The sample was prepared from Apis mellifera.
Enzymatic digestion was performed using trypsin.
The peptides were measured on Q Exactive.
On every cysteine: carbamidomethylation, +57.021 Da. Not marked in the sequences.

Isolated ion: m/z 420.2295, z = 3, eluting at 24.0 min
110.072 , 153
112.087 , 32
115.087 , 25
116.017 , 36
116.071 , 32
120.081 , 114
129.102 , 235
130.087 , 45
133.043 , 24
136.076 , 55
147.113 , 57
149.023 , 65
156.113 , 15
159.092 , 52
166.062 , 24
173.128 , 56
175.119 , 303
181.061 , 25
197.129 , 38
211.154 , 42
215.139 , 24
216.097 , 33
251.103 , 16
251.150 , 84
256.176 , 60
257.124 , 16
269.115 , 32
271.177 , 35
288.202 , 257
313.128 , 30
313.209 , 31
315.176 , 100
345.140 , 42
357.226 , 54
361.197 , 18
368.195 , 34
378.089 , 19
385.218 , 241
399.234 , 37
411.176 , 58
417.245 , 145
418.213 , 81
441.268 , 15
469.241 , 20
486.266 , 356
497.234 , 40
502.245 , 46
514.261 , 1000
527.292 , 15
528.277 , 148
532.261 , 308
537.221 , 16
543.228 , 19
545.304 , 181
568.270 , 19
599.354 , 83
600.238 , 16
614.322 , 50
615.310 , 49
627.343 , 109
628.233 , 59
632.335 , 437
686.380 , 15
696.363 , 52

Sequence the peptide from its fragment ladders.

Converting the precursor at m/z 420.2295 (3+) to neutral mass gives 1257.667 Da.

Stepping through the y ions from the C-terminus, beginning from water plus a proton (19.018):
y1 175.119: +156.101 = R
y2 288.202: +113.083 = L/I
y3 417.245: +129.043 = E
y4 545.304: +128.059 = Q
y5 632.335: +87.031 = S
Subtract the last y ion from the whole peptide (MH+): 626.34 = a gap that this step does not resolve

b series, N-terminal residue first, counted from a proton (1.007):
b2 256.176: +255.169 = a gap (could be R + V, in either order)
b3 385.218: +129.042 = E
b4 514.261: +129.043 = E
b5 627.343: +113.082 = L/I

These steps get as far as <255.169>EELSQELR, leaving the gaps open. Read L as L or I.

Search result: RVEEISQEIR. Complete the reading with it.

The gap of 255.169 is RV, calculated 255.170.
The whole peptide comes to 1257.668 Da, against 1257.667 measured.

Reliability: secure, 99%
What each peak is:
175.12,y1
288.20,y2
417.25,y3
545.30,y4
632.34,y5
256.18,b2
385.22,b3
514.26,b4
627.34,b5
271.18,y2-NH3
399.23,y3-H2O
527.29,y4-H2O
528.28,y4-NH3
614.32,y5-H2O
615.31,y5-NH3
368.20,b3-NH3
497.23,b4-NH3
696.36,b6-H2O
357.23,a3
486.27,a4
599.35,a5
216.10,int(SQ)
345.14,int(SQE)
112.09,imm R-NH3